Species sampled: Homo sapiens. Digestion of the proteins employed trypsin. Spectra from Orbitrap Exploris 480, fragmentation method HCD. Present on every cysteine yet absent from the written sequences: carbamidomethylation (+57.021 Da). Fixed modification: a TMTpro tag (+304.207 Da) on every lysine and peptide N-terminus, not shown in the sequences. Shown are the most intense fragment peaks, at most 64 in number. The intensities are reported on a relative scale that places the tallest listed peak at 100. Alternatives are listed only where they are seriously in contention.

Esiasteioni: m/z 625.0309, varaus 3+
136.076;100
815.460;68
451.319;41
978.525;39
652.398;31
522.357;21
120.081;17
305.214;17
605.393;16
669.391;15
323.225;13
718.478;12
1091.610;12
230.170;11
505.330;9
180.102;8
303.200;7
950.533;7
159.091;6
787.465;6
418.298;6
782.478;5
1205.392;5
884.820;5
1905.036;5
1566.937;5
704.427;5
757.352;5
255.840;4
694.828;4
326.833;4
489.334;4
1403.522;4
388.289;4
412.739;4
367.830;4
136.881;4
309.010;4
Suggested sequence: LSFYYLIM[+15.9949]AK
Conf.: 99%
Theoretical neutral mass: 1872.0716 Da
Precursor mass error: -0.4 ppm
Cleavages seen: 9 of 9
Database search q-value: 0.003
Precursor neutral mass: 1872.071 Da
Fragment ions:
- 120.08: imm(F)
- 136.08: imm(Y)
- 305.21: tag ion
- 418.30: b1
- 451.32: y1
- 505.33: b2
- 522.36: y2
- 605.39: y3-CH4SO
- 652.40: b3
- 669.39: y3
- 718.48: y4-CH4SO
- 782.48: y4
- 787.47: a4
- 815.46: b4
- 950.53: a5
- 978.53: b5
- 1091.61: b6